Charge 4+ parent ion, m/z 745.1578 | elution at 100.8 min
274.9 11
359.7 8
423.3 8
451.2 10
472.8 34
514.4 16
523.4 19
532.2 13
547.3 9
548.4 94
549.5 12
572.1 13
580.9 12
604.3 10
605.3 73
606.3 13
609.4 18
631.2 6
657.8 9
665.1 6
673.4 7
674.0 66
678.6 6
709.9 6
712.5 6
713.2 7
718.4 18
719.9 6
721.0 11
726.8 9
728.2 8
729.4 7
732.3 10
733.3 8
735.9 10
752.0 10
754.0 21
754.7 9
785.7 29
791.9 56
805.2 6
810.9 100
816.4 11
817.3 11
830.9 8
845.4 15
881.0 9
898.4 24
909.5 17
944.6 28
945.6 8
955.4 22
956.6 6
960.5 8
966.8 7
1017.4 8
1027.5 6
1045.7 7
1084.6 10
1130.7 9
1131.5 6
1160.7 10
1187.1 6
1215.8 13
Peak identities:
| m/z | ion |
|---|---|
| 451.2 | y_1 +K(+304.21) |
| 548.4 | y_2 +P |
| 274.9 | y_2^2+ |
| 605.3 | y_3 +G |
| 718.4 | y_4 +L |
| 359.7 | y_4^2+ |
| 752.0 | y_11^2+ |
| 816.4 | y_12^2+ +E |
| 881.0 | y_13^2+ +E |
| 909.5 | y_14^2+ +G |
| 966.8 | y_15^2+ +D |
| 732.3 | b_4 |
| 845.4 | b_5 +I |
| 944.6 | b_6 +V |
| 472.8 | b_6^2+ |
| 1045.7 | b_7 +T |
| 1160.7 | b_8 +D |
| 674.0 | b_10^2+ +GE |
| 960.5 | b_15^2+ |
| 1130.7 | b_18^2+ +IQV |
| 1187.1 | b_19^2+ +L |
| 1215.8 | b_20^2+ +G |
| 1027.5 | b_7-H2O |
| 1017.4 | y_16^2+ or b_16^2+ |
| 549.5 | y_2 13C |
| 606.3 | y_3 13C |
First choice: (+304.21)-AQVEIVTDGEEPAEM(+15.99)IQVLGPK(+304.21)
Certainty: confident
Monoisotopic mass: 2976.5975 Da | Precursor error: +1.5 ppm | Matched intensity: 48% | Backbone bonds with an ion: 13 of 21 | Species: Homo sapiens

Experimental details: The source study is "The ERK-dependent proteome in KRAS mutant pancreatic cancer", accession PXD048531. Organism(s): Homo sapiens. Sample details: material: cultured cells; health: pancreatic ductal adenocarcinoma (KRAS mutant); extract: total peptides (global proteome); multiplexed conditions: SCH772984 1 uM vs vehicle (DMSO), 1 h and 24 h; fraction: 16. Proteolytic enzyme: trypsin. Fragment spectra were generated by CID and measured on Orbitrap Fusion Lumos. Low-resolution MS/MS; allow 0.5 m/z on fragment masses.